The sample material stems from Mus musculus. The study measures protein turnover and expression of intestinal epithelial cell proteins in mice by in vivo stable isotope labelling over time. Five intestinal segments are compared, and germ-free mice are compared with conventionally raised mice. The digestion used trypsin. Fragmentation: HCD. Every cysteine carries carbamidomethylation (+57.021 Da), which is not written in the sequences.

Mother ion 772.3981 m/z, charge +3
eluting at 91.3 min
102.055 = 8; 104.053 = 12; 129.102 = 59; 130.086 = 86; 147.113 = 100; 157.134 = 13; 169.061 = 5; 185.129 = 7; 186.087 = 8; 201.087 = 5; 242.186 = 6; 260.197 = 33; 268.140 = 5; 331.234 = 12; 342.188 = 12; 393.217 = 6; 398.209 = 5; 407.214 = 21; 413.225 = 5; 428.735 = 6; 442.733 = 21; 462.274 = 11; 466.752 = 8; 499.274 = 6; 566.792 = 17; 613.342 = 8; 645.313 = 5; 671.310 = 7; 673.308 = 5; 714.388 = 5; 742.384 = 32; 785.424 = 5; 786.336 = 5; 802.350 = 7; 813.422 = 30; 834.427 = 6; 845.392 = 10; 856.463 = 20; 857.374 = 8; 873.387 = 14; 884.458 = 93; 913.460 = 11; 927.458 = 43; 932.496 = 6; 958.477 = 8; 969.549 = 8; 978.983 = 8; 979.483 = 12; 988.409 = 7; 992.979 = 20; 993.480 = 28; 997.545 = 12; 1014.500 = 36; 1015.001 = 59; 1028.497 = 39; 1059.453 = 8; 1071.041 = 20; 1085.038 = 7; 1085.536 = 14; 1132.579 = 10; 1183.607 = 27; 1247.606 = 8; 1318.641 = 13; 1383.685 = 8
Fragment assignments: 147.113 -> y1 | 884.458 -> b9 | 130.086 -> y1-NH3 | 129.102 -> y1-H2O | 927.458 -> b18++ | 1028.497 -> b20++ | 260.197 -> y2 | 742.384 -> b7 | 813.422 -> b8 | 993.480 -> b19++ iso1 | 1183.607 -> b12 | 442.733 -> b9++ | 407.214 -> b8++ | 856.463 -> a9 | 992.979 -> b19++ | 566.792 -> y10++ | 1085.536 -> b21++ iso1 | 1318.641 -> y12 | 157.134 -> internal AI-CO | 104.053 -> imm. M | 331.234 -> y3 | 997.545 -> b10 | 979.483 -> y19-NH3++ iso1 | 342.188 -> b3 | 462.274 -> y4 | 1132.579 -> y10 | 1247.606 -> y11 | 466.752 -> y8++ | 969.549 -> a10 | 613.342 -> b6 | 186.087 -> b2 | 102.055 -> imm. E | 978.983 -> y19-NH3++ | 1383.685 -> b14 | 1085.038 -> b21++ | 185.129 -> internal AI | 932.496 -> y8 | 242.186 -> y2-H2O | 834.427 -> b16++ | 499.274 -> b10++ | 785.424 -> a8 | 714.388 -> a7 | 413.225 -> b4 | 398.209 -> b8-H2O++ | 169.061 -> b2-NH3 | 201.087 -> internal EA
Match: GQRASLEAAIADAEQRGEMAIK (very strong, 99%)
PTMs: none
Formula: C95H163N31O34S
Calculated monoisotopic mass: 2314.1699 Da
From protein: Keratin, type II cytoskeletal 8 (Krt8, P11679)
Location: 332-353
Species: Mus musculus
Measured neutral mass: 2314.172 Da
Residues whose order the peaks leave open: G1-Q2, S5-L6, A13-E14, Q15-R16, G17-E18